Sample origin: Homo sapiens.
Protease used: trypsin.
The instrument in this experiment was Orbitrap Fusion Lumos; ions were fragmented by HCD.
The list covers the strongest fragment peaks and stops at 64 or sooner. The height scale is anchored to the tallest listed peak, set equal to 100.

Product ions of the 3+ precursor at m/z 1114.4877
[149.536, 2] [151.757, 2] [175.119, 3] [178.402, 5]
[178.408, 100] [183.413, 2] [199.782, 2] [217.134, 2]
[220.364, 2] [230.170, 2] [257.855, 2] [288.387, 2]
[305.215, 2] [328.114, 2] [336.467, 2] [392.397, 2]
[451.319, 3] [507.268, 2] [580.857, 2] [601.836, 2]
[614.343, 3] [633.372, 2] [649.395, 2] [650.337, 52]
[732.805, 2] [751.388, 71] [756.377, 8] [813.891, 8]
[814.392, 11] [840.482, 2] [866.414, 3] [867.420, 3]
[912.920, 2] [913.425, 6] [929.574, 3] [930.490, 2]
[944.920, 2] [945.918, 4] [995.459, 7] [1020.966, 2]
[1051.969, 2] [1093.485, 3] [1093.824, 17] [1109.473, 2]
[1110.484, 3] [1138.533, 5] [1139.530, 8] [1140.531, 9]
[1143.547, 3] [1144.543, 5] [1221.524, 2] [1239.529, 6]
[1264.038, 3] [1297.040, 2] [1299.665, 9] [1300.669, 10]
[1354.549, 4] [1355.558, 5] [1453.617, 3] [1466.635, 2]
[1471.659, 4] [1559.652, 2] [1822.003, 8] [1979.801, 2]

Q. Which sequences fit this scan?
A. (tmtpro)-STRPFSGFDPDDM(ox)DVDEDEDPFGAFGR
Certainty: 0.99

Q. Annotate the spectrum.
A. 175.119 -> y1+; 507.268 -> y5+; 751.388 -> y7+; 866.414 -> y8+; 995.459 -> y9+; 1110.484 -> y10+; 1239.529 -> y11+; 1354.549 -> y12+; 1453.617 -> y13+; 649.395 -> b3+; 1299.665 -> b9+; 650.337 -> b9++; 756.377 -> b11++; 813.891 -> b12++; 944.920 -> b14++; 1051.969 -> b16++; 1221.524 -> y11-H2O+; 328.114 -> int(DPD); 305.215 -> whole tag; 814.392 -> b12++ isotope; 867.420 -> y8+ isotope; 1300.669 -> b9+ isotope; 1355.558 -> y12+ isotope

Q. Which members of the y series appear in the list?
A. y1, y5, y7, y8, y9, y10, y11, y12 and y13.